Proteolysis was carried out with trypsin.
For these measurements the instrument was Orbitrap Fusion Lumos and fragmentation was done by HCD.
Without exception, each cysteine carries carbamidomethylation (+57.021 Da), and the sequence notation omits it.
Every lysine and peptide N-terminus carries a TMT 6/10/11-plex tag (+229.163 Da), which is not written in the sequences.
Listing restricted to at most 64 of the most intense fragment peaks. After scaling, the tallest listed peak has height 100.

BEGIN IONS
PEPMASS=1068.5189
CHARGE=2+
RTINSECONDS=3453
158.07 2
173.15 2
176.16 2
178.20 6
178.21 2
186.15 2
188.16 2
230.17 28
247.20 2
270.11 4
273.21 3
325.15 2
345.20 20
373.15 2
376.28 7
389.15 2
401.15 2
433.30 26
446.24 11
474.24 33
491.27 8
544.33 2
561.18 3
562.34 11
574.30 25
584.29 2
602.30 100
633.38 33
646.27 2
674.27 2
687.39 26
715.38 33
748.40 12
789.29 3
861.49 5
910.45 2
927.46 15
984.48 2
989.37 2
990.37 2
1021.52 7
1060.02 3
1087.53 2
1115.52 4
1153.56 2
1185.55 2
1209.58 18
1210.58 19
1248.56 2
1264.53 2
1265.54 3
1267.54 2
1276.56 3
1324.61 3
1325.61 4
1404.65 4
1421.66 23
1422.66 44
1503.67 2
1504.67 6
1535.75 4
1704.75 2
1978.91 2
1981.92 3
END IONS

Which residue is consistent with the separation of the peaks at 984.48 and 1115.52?
The residue matching the gap of 131.04 is methionine (M), residue mass 131.04.

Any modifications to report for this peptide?
No modifications to list.

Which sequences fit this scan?
DEQIPDGMCIDAEGK
Match confidence: 99%

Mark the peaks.
376.28 y1 +K
433.30 y2 +G
562.34 y3 +E
633.38 y4 +A
748.40 y5 +D
861.49 y6 +I
1021.52 y7 +C
1209.58 y9 +GM
1324.61 y10 +D
1421.66 y11 +P
345.20 b1 +D
474.24 b2 +E
602.30 b3 +Q
715.38 b4 +I
927.46 b6 +PD
984.48 b7 +G
1115.52 b8 +M
1503.67 b11 +CID
544.33 y3-H2O
584.29 b3-H2O
446.24 a2
574.30 a3
687.39 a4
1087.53 a8
1060.02 precursor-NH3++
270.11 internal PDG
389.15 internal CID
401.15 internal PDGM
561.18 internal PDGMC
674.27 internal PDGMCI
230.17 tag ion
1210.58 y9 iso1

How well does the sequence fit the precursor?
Error in ppm: -2.2 (calculated m/z 1068.5213).